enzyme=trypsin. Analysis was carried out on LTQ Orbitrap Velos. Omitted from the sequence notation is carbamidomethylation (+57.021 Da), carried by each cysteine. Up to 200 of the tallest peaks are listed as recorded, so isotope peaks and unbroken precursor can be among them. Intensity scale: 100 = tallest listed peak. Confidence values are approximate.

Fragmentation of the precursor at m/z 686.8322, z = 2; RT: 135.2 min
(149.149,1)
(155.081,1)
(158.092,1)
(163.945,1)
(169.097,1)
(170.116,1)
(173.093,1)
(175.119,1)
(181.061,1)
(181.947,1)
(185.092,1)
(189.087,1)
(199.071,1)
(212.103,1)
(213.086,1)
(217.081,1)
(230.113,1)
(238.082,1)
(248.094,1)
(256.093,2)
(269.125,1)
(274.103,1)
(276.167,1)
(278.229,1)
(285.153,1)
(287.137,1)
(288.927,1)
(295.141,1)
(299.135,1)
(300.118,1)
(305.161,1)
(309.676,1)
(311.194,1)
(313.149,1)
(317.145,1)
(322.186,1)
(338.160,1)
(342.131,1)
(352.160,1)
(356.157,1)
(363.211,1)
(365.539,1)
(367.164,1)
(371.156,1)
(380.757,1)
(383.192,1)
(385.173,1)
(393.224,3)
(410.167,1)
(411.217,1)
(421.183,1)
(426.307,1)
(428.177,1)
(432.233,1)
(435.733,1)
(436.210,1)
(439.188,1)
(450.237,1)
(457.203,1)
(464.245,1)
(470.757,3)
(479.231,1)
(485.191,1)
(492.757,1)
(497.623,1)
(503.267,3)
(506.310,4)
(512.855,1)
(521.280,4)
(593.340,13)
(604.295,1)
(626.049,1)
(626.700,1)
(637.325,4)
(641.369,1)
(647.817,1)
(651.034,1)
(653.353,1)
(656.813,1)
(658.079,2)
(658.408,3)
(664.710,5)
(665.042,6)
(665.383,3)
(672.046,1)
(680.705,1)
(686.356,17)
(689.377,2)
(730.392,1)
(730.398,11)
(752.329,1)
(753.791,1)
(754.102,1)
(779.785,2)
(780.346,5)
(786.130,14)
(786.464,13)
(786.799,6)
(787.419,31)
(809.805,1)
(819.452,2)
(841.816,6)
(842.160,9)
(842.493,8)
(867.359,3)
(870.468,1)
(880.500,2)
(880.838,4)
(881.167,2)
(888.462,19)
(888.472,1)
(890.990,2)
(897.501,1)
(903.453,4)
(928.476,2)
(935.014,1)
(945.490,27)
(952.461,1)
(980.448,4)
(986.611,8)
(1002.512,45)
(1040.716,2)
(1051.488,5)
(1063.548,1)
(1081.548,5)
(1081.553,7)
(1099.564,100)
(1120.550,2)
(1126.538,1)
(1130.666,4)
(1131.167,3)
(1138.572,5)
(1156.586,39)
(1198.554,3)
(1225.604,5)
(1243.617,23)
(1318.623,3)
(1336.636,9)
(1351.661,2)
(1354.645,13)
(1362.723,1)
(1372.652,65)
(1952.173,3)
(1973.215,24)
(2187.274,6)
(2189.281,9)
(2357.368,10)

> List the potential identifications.
[Acetyl]-SSGPGGTGHSLAFR (0.99)

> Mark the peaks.
175.119 → y1
322.186 → y2
393.224 → y3
506.310 → y4
593.340 → y5
730.398 → y6
787.419 → y7
888.472 → y8
945.490 → y9
1002.512 → y10
1099.564 → y11
1156.586 → y12
1243.617 → y13
217.081 → b2
274.103 → b3
371.156 → b4
428.177 → b5
867.359 → b10
980.448 → b11
1051.488 → b12
1198.554 → b13
158.092 → y1-NH3
305.161 → y2-NH3
435.733 → y8-H2O 2+
464.245 → y9-H2O 2+
492.757 → y10-H2O 2+
1081.553 → y11-H2O
1138.572 → y12-H2O
1225.604 → y13-H2O
199.071 → b2-H2O
256.093 → b3-H2O
410.167 → b5-H2O
189.087 → a2
1372.652 → parent
155.081 → internal-GP
212.103 → internal-GPG
269.125 → internal-GPGG
299.135 → internal-SGPG
313.149 → internal-PGGT

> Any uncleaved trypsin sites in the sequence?
It has none.

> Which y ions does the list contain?
y1, y2, y3, y4, y5, y6, y7, y8, y9, y10, y11, y12 and y13.

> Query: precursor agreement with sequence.
theoretical_mz=686.8338; error=-2.4 ppm.

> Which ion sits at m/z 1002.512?
That's y10 at m/z 1002.512, in other words the last 10 residues (GGTGHSLAFR), charge 1+.